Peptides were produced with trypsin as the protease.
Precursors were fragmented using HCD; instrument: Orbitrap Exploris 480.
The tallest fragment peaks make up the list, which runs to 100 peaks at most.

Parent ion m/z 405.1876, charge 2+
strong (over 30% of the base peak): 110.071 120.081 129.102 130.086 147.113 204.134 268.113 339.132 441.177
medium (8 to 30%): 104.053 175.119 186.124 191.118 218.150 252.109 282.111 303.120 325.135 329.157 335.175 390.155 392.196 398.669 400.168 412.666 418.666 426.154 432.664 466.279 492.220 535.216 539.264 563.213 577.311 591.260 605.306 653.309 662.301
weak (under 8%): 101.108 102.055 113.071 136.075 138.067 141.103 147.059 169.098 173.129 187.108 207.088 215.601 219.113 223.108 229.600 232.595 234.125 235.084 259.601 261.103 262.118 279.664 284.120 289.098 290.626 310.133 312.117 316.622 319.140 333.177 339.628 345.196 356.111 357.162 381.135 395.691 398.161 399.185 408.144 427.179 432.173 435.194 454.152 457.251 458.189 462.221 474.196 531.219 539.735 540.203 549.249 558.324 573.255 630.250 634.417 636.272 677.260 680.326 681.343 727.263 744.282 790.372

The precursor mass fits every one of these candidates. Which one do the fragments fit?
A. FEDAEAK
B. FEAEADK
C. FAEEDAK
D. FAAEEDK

Candidate C: FAEEDAK. Matched b and y ions by option: 3 for A, 4 for B, 7 for C and 4 for D.

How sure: near certain, 99%
Annotated peaks: immonium K at 101.108 | immonium E at 102.055 | immonium F at 120.081 | y1-H2O at 129.102 | y1-NH3 at 130.086 | y1 at 147.113 | a2 at 191.118 | y2 at 218.150 | b2 at 219.113 | y3 at 333.177 | y4 at 462.221 | y5-H2O at 573.255 | y5 at 591.260 | y6 at 662.301